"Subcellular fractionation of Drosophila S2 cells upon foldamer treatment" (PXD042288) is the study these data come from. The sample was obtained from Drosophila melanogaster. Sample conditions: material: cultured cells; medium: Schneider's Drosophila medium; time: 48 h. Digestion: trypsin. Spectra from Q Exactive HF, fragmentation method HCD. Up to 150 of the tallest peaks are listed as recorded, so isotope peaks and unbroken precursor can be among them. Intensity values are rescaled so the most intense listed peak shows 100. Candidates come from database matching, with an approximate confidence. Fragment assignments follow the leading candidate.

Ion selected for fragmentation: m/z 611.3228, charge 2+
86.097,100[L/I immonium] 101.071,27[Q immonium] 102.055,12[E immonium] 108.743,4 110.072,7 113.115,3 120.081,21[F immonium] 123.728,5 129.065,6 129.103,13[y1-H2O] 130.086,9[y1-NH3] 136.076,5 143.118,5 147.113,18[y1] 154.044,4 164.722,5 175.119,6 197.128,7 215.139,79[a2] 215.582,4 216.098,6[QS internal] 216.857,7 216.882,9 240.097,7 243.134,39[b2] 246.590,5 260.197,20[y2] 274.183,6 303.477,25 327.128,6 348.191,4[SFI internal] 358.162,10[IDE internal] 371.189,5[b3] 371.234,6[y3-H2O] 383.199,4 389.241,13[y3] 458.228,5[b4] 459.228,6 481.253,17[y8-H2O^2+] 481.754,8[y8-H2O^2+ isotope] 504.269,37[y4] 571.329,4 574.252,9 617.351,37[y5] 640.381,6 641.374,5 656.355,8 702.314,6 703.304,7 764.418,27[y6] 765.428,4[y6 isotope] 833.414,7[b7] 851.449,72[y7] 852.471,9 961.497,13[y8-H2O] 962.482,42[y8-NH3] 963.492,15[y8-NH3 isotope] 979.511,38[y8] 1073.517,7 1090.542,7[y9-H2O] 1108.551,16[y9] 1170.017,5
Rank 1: LEQSFIDELK
Probability: 99%
PTMs: none
Monoisotopic mass: 1220.6289 Da
Backbone bonds with an ion: 9 of 9
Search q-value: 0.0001
From protein: Methionine--tRNA ligase, cytoplasmic (MetRS, A1ZBE9)
Taxon: Drosophila melanogaster
Observed mass: 1220.631 Da